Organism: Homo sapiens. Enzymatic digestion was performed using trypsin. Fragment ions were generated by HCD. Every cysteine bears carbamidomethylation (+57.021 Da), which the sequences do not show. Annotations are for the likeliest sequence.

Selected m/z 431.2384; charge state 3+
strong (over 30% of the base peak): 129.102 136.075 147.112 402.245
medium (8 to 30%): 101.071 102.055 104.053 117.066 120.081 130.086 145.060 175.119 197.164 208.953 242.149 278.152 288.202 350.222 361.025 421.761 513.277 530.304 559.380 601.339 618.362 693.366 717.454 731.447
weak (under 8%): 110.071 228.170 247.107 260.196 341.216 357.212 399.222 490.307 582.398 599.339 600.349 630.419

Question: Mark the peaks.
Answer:
y1 +R	175.12
y2 +L	288.20
y3 +N	402.25
y4 +Q	530.30
y5 +Y	693.37
b2 +VK	228.17
b3 +E	357.21
b5 +IE	599.34
y4-17	513.28
imm. Q	101.07
imm. E	102.06
imm. Y	136.08

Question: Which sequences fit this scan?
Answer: VKEIEYQNLR
How sure: very strong, 99%
Other candidates: nothing close